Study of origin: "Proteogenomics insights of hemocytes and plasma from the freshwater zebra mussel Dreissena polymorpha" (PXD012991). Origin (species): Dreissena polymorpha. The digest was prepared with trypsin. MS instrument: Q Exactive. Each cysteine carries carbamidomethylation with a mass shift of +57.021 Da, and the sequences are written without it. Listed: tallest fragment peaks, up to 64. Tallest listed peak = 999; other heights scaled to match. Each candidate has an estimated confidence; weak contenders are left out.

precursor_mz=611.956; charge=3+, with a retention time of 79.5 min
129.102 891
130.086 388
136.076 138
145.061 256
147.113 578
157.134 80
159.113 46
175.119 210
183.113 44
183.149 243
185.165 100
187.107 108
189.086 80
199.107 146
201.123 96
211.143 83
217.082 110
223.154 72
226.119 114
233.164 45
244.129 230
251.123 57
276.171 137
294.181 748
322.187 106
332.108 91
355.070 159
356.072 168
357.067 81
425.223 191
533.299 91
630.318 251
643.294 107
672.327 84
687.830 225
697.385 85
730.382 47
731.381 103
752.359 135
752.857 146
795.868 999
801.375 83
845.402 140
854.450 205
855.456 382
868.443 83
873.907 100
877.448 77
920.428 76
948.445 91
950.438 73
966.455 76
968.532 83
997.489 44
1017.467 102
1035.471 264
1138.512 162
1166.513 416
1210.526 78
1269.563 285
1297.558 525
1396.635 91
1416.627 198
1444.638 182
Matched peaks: 147.113 (y1 +K) | 294.181 (y2 +F) | 425.223 (y3 +M) | 643.294 (y5 +SM) | 630.318 (y10++) | 687.830 (y11++ +D) | 752.359 (y12++ +E) | 795.868 (y13++ +S) | 845.402 (y14++ +V) | 873.907 (y15++ +G) | 145.061 (b2 +SG) | 244.129 (b3 +V) | 129.102 (y1-H2O) | 130.086 (y1-NH3) | 276.171 (y2-H2O) | 226.119 (b3-H2O) | 332.108 (internal SED) | 752.857 (y12++ M+1)
Peptide call: SGVSEDALREFSMMFK
Est. probability: 99%
Also possible: none close
Elemental formula: C79H124N20O26S2 | Intensity explained: 48% | Bond coverage: 10 of 15